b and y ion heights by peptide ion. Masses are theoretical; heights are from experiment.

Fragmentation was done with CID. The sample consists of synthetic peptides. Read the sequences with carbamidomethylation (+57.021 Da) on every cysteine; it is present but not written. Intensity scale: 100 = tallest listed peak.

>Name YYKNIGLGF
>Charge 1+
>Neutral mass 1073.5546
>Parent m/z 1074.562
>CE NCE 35
# mass	intensity	annotation
393.213	2.0	y4
455.229	6.0	b3
506.297	3.0	y5
569.272	23.0	b4
620.340	12.0	y6
682.356	63.0	b5
739.377	18.0	b6
748.435	34.0	y7
852.461	100.0	b7
909.483	37.0	b8
911.499	4.0	y8

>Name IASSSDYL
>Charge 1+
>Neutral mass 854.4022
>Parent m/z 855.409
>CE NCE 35
# mass	intensity	annotation
272.160	2.0	b3
295.165	2.0	y2
359.193	4.0	b4
410.192	3.0	y3
446.225	3.0	b5
497.224	6.0	y4
561.251	30.0	b6
584.256	7.0	y5
671.288	30.0	y6
724.315	100.0	b7
742.325	8.0	y7

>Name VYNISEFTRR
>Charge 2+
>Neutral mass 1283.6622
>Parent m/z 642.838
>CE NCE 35
# mass	intensity	annotation
263.139	33.3	b2
331.220	6.1	y2
354.693	6.1	y5²⁺
377.182	75.8	b3
398.209	24.2	y6²⁺
432.268	6.1	y3
454.751	27.3	y7²⁺
490.266	15.1	b4
511.773	81.8	y8²⁺
555.783	6.1	b9²⁺
577.298	12.1	b5
579.336	57.6	y4
593.304	57.6	y9²⁺
706.341	6.1	b6
708.379	12.1	y5
795.411	42.4	y6
853.409	3.0	b7
908.495	12.1	y7
1022.538	18.2	y8
1110.558	100.0	b9

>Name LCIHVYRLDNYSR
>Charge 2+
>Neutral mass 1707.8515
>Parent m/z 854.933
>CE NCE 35
# mass	intensity	annotation
262.151	2.0	y2
274.122	2.0	b2
393.702	1.0	b6²⁺
425.214	3.0	y3
524.265	9.0	b4
539.257	79.0	y4
585.808	1.0	b9²⁺
593.304	2.0	y9²⁺
623.333	12.0	b5
642.830	3.0	b10²⁺
654.284	9.0	y5
661.834	5.0	y10²⁺
718.376	4.0	y11²⁺
724.361	4.0	b11²⁺
767.368	10.0	y6
786.397	5.0	b6
798.391	8.0	y12²⁺
923.469	2.0	y7
942.498	5.0	b7
1055.582	4.0	b8
1086.533	2.0	y8
1170.609	100.0	b9
1185.601	2.0	y9
1284.652	3.0	b10
1447.715	2.0	b11
1534.747	4.0	b12

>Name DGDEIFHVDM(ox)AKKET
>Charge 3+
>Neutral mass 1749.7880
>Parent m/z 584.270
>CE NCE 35
# mass	intensity	annotation
173.056	5.4	b2
249.108	2.2	y2
253.153	1.1	y4²⁺
288.083	15.2	b3
288.671	2.2	y5²⁺
362.189	9.8	y6²⁺
377.203	7.6	y3
417.125	20.7	b4
419.702	7.6	y7²⁺
457.206	4.3	b8²⁺
469.237	14.1	y8²⁺
505.298	5.4	y4
514.720	5.4	b9²⁺
530.209	17.4	b5
537.766	52.2	y9²⁺
576.335	42.4	y5
611.300	78.3	y10²⁺
623.756	2.2	b11²⁺
667.842	100.0	y11²⁺
677.278	3.3	b6
687.803	3.3	b12²⁺
723.371	35.9	y6
732.364	88.1	y12²⁺
751.851	14.1	b13²⁺
789.877	67.4	y13²⁺
814.337	12.0	b7
816.372	42.4	b14²⁺
818.388	15.2	y14²⁺
838.398	7.6	y7
913.405	4.3	b8
937.466	3.3	y8
1028.432	5.4	b9

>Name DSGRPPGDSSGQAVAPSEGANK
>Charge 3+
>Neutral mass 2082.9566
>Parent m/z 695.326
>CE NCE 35
# mass	intensity	annotation
351.674	5.0	y7²⁺
387.193	3.0	y8²⁺
389.214	2.0	y4
416.189	5.0	b4
436.727	1.0	y9²⁺
518.257	2.0	y5
536.275	1.0	y11²⁺
564.786	1.0	y12²⁺
571.247	17.0	b12²⁺
605.289	2.0	y6
606.766	65.0	b13²⁺
608.302	3.0	y13²⁺
656.300	100.0	b14²⁺
667.316	3.0	b7
702.342	40.0	y7
740.345	1.0	b16²⁺
773.379	56.0	y8
782.343	2.0	b8
783.861	2.0	b17²⁺
834.895	3.0	y18²⁺
848.382	2.0	b18²⁺
869.375	2.0	b9
872.447	27.0	y9
876.893	1.0	b19²⁺
912.945	5.0	y19²⁺
943.484	10.0	y10
956.407	2.0	b10
969.433	3.0	b21²⁺
1013.428	2.0	b11
1141.487	2.0	b12
1212.524	2.0	b13
1311.592	2.0	b14
1382.630	2.0	b15

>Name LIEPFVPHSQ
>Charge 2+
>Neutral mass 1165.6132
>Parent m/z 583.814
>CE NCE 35
# mass	intensity	annotation
227.175	30.0	b2
234.108	1.0	y2
356.218	36.0	b3
357.682	8.0	y6²⁺
406.208	12.0	y7²⁺
453.271	5.0	b4
467.263	2.0	b8²⁺
468.220	66.0	y4
470.730	43.0	y8²⁺
510.779	16.0	b9²⁺
527.272	9.0	y9²⁺
567.289	17.0	y5
600.339	4.0	b5
699.408	21.0	b6
714.357	5.0	y6
811.410	100.0	y7
940.452	33.0	y8
1020.551	9.0	b9

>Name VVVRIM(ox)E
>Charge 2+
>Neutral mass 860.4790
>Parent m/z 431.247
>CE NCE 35
# mass	intensity	annotation
148.060	5.0	y1
199.144	30.0	b2
284.202	3.0	b5²⁺
295.096	6.0	y2
298.213	2.0	b3
357.720	9.0	b6²⁺
381.713	2.0	y6²⁺
408.180	12.0	y3
454.314	5.0	b4
564.281	10.0	y4
567.398	6.0	b5
663.349	100.0	y5
714.433	12.0	b6
762.418	3.0	y6

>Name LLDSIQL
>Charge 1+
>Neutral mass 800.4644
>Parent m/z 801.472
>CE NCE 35
# mass	intensity	annotation
260.160	4.0	y2
342.202	10.0	b3
373.245	7.0	y3
429.234	32.0	b4
460.277	3.0	y4
542.318	81.0	b5
575.304	11.0	y5
670.377	100.0	b6
688.388	27.0	y6

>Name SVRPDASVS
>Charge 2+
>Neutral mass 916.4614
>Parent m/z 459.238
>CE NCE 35
# mass	intensity	annotation
187.108	3.8	b2
205.118	3.8	y2
292.150	1.2	y3
343.209	6.2	b3
357.182	2.5	b7²⁺
363.187	1.2	y4
366.188	6.2	y7²⁺
406.717	100.0	b8²⁺
415.722	5.0	y8²⁺
440.262	18.8	b4
555.289	2.5	b5
575.267	6.2	y6
626.326	5.0	b6
713.358	20.0	b7
731.368	3.8	y7
812.426	22.5	b8

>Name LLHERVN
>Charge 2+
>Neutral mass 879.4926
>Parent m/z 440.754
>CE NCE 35
# mass	intensity	annotation
227.175	4.0	b2
325.193	2.0	b5²⁺
327.670	100.0	y5²⁺
364.234	8.0	b3
374.727	14.0	b6²⁺
384.212	16.0	y6²⁺
388.230	5.0	y3
517.273	15.0	y4
649.378	1.0	b5
654.332	14.0	y5
748.446	2.0	b6

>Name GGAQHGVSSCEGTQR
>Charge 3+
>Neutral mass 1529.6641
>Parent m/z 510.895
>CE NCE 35
# mass	intensity	annotation
175.119	5.1	y1
295.648	3.8	y5²⁺
303.178	7.7	y2
304.151	12.8	b7²⁺
314.146	2.6	b4
347.667	6.4	b8²⁺
375.664	34.6	y6²⁺
391.183	7.7	b9²⁺
404.225	15.4	y3
419.180	25.6	y7²⁺
451.205	5.1	b5
461.247	100.0	y4
462.696	82.0	y8²⁺
471.198	43.6	b10²⁺
535.720	59.0	b11²⁺
540.741	5.1	y10²⁺
564.230	10.3	b12²⁺
590.289	71.8	y5
607.295	60.3	b7
609.270	9.0	y11²⁺
614.754	5.1	b13²⁺
673.299	2.6	y12²⁺
678.784	7.7	b14²⁺
694.327	25.6	b8
708.818	6.4	y13²⁺
750.320	25.6	y6
781.359	14.1	b9
837.352	6.4	y7
924.384	9.0	y8
941.389	6.4	b10